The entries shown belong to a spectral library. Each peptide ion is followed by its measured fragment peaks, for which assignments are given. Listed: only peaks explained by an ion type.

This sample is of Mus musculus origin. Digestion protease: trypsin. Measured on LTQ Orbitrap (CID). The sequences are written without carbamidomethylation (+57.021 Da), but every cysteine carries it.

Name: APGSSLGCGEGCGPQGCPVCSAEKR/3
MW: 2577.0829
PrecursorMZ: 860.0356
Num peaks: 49
303.214 11 y2+
375.682 3 y6++
473.743 22 y8++
495.256 5 b6-H2O+
503.294 3 y4+
513.266 5 b6+
553.757 3 y9++
582.268 14 y10++
590.326 8 y5+
644.271 3 internal PVCSAE
694.824 8 y12++
695.325 8 y12++ isotope
723.335 13 y13++
723.836 15 y13++ isotope
730.320 3 b8+
750.357 15 y6+
831.861 24 y15++
832.362 29 y15++ isotope
836.355 24 y24+++
849.423 2 y7+
896.382 3 y16++
898.371 3 b10-H2O+
916.382 9 b10+
924.892 18 y17++
946.476 50 y8+
996.394 4 y18-NH3++
1004.907 9 y18++
1005.408 18 y18++ isotope
1024.908 4 y19-NH3++
1033.418 57 y19++
1033.919 100 y19++ isotope
1089.959 18 y20++
1090.460 29 y20++ isotope
1106.508 5 y9+
1115.422 3 b12-H2O+
1133.475 18 y21++
1133.976 40 y21++ isotope
1163.529 11 y10+
1172.443 3 b13-H2O+
1176.991 7 y22++
1177.492 13 y22++ isotope
1190.455 5 b13+
1196.498 2 y23-H2O++
1196.998 5 y23-NH3++
1205.502 27 y23++
1206.003 62 y23++ isotope
1415.564 4 b15+
1632.615 5 b17+
1633.618 5 b17+ isotope
Estimated confidence: 99%